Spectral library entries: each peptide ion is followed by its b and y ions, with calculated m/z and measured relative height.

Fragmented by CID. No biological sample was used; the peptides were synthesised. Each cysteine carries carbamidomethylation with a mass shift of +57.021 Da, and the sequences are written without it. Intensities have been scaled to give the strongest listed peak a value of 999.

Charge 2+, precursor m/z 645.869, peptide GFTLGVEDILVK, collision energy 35
205.097   30 = b2
246.181   100 = y2
306.145   170 = b3
359.265   130 = y3
419.229   130 = b4
436.758   20 = y8++
472.349   90 = y4
476.250   100 = b5
493.300   60 = y9++
543.824   370 = y10++
575.319   360 = b6
587.376   270 = y5
617.358   200 = y11++
704.361   150 = b7
716.419   589 = y6
815.487   270 = y7
819.388   50 = b8
872.509   999 = y8
932.472   100 = b9
985.593   180 = y9
1045.556   130 = b10
1086.641   70 = y10
1144.625   200 = b11

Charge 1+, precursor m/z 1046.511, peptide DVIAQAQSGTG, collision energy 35
328.187   30 = b3
399.224   60 = b4
449.199   50 = y5
520.236   100 = y6
527.282   70 = b5
598.320   320 = b6
648.295   90 = y7
719.332   190 = y8
726.378   300 = b7
813.410   490 = b8
832.416   130 = y9
870.432   220 = b9
971.479   999 = b10

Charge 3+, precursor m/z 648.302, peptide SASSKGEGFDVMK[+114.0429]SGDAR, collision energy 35
246.108   859 = b3
253.122   20 = y5++
259.632   20 = b6++
324.153   20 = b7++
333.140   30 = b4
361.183   60 = y3
374.191   270 = y6++
418.204   230 = y4
426.198   30 = b9++
439.711   340 = y7++
461.235   130 = b5
483.712   110 = b10++
489.245   290 = y8++
505.237   999 = y5
518.257   80 = b6
533.246   150 = b11++
546.759   150 = y9++
598.766   90 = b12++
620.293   170 = y10++
704.321   80 = b8
713.325   60 = y12++
719.835   460 = b13++
741.836   150 = y13++
747.374   659 = y6
763.351   190 = b14++
791.862   60 = b15++
805.883   130 = y14++
849.399   799 = y15++
851.389   220 = b9
878.415   440 = y7
884.894   120 = b17++
892.915   250 = y16++
928.434   40 = y17++
966.416   420 = b10
977.483   60 = y8
1065.485   340 = b11
1092.510   30 = y9
1196.525   150 = b12

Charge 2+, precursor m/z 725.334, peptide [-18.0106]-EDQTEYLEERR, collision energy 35
227.066   20 = b2
331.220   100 = y2
351.698   90 = y5++
355.125   90 = b3
433.230   310 = y6++
456.173   80 = b4
460.263   120 = y3
497.751   30 = y7++
548.275   70 = y8++
585.215   100 = b5
589.305   30 = y4
612.304   999 = y9++
669.818   10 = y10++
702.389   60 = y5
748.278   130 = b6
861.362   30 = b7
865.453   30 = y6
1275.549   90 = b10

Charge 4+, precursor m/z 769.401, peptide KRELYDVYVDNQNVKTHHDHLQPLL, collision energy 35
342.239   40 = y3
403.214   10 = b6++
452.748   20 = b7++
534.280   20 = b8++
583.381   10 = y5
641.327   20 = b10++
724.371   20 = y18+++
785.721   10 = b19+++
805.420   10 = b6
831.407   30 = b20+++
869.102   90 = b21+++
904.489   20 = b7
911.788   999 = b22+++
954.987   50 = y16++
981.833   50 = b24+++
982.833   60 = y24+++
1004.522   40 = y17++
1086.053   30 = y18++

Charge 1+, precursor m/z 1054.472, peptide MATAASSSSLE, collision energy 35
446.207   57 = b5
522.241   57 = y5
533.239   143 = b6
609.273   285 = y6
620.271   171 = b7
680.310   200 = y7
707.303   285 = b8
751.347   143 = y8
794.335   400 = b9
852.395   285 = y9
907.419   999 = b10

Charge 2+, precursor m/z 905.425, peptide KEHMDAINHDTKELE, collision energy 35
395.204   20 = b3
518.282   40 = y4
526.244   40 = b4
596.264   20 = b10++
619.330   150 = y5
641.271   170 = b5
642.807   10 = y11++
646.788   60 = b11++
708.327   10 = y12++
710.836   180 = b12++
712.308   80 = b6
734.357   60 = y6
775.357   180 = b13++
776.857   140 = y13++
825.392   140 = b7
831.899   999 = b14++
841.378   90 = y14++
871.416   70 = y7
939.435   50 = b8
985.458   100 = y8
1076.494   70 = b9
1098.543   40 = y9
1169.580   160 = y10
1191.521   210 = b10
1284.607   50 = y11
1292.569   40 = b11
1415.647   40 = y12
1420.664   20 = b12
1552.706   20 = y13

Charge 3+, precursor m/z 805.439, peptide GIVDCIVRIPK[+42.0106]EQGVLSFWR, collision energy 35
270.181   10 = b3
361.198   110 = y2
385.208   20 = b4
457.250   90 = b8++
508.267   320 = y3
513.792   40 = b9++
545.239   30 = b5
561.291   10 = y9++
562.318   30 = b10++
595.299   599 = y4
647.371   140 = b11++
658.323   100 = b6
694.870   669 = y11++
708.383   559 = y5
711.892   200 = b12++
751.412   450 = y12++
757.391   200 = b7
775.922   410 = b13++
829.462   330 = y13++
853.967   929 = b15++
864.473   400 = y7
878.996   350 = y14++
910.509   999 = b16++
913.492   300 = b8
935.539   130 = y15++
954.025   559 = b17++
992.531   120 = y8
1015.554   220 = y16++
1026.576   759 = b9
1027.559   529 = b18++
1073.067   330 = y17++
1120.598   210 = b19++
1121.574   200 = y9
1122.602   200 = y18++
1123.629   50 = b10
1291.679   30 = y10
1293.735   30 = b11
1388.732   100 = y11
1422.777   30 = b12

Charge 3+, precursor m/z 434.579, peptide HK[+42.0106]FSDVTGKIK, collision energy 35
130.602   10 = y2++
147.113   30 = y1
154.589   10 = b2++
223.160   10 = y4++
260.197   40 = y2
271.640   20 = b4++
273.684   270 = y5++
308.172   100 = b2
323.218   330 = y6++
329.153   60 = b5++
378.687   30 = b6++
380.732   30 = y7++
388.292   20 = y3
424.248   20 = y8++
429.211   100 = b7++
445.313   440 = y4
455.240   100 = b3
497.782   80 = y9++
521.769   10 = b9++
542.272   50 = b4
546.361   999 = y5
578.311   140 = b10++
582.835   90 = y10++
645.429   70 = y6
657.299   889 = b5
756.367   260 = b6
760.456   20 = y7
857.415   10 = b7
914.437   10 = b8
1042.532   10 = b9